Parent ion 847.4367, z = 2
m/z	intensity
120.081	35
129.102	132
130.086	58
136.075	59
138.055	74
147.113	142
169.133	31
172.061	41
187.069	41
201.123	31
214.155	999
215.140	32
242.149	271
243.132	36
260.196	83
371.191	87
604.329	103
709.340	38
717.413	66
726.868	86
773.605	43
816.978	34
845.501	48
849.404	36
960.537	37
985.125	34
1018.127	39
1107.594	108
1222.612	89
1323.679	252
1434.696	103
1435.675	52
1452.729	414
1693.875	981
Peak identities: y1 +K (147.113) | y2 +L (260.196) | y5 +NET (604.329) | y6 +I (717.413) | y7 +K (845.501) | y8 +D (960.537) | y9 +F (1107.594) | y10 +D (1222.612) | y11 +T (1323.679) | y12 +E (1452.729) | y12++ (726.868) | b2 +[Carbamidomethyl]-AI (242.149) | b3 +E (371.191) | b12 (1434.696) | y1-H2O (129.102) | y1-NH3 (130.086) | y12-NH3 (1435.675) | a2 (214.155) | int TL (215.140) | int IE (243.132) | immonium F (120.081)
Proposed sequence: [Carbamidomethyl]-AIETDFDKINETLK
ID confidence: tentative, 60%
Precursor neutral mass: 1692.859 Da

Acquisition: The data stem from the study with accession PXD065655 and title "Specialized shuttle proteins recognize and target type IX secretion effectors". The biological material was derived from Flavobacterium johnsoniae. Proteolytic enzyme: trypsin. MS instrument: Q Exactive Plus. These are deconvoluted peaks, so an ion of higher charge, the precursor included, can appear at its 1+ m/z.